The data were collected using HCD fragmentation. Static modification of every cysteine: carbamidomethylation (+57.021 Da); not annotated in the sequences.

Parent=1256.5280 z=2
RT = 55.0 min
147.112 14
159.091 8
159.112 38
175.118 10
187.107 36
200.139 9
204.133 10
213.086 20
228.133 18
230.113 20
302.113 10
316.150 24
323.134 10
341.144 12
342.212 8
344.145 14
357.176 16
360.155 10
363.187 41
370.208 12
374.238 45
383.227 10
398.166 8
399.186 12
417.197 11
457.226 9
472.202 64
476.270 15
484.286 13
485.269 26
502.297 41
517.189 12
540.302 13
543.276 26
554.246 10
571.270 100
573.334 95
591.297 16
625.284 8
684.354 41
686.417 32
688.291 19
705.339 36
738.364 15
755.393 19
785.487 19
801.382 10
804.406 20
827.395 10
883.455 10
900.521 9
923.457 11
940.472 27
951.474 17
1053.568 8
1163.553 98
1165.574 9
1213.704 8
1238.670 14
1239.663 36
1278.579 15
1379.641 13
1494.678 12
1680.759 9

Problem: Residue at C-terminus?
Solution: That is lysine (K).

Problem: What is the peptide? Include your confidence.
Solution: SVETQGDDWDTDPDFVNDISEK, probability 0.90

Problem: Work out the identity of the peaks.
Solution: y1 147.112, Imm-W 159.091, a2 159.112, b2 187.107, b3 316.150, int PDF 360.155, y3 363.187, b4-H2O 399.186, b4 417.197, y4 476.270, y5 591.297, int PDFVND 688.291, y6 705.339, y7 804.406, y8 951.474, y10 1163.553, y11 1278.579

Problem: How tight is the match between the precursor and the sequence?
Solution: Taking 1256.5353 as the calculated m/z, the error equals -5.8 ppm.

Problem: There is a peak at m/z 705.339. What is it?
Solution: Ion: y6. m/z: 705.339. Corresponds to the last 6 residues (NDISEK), charge 1+.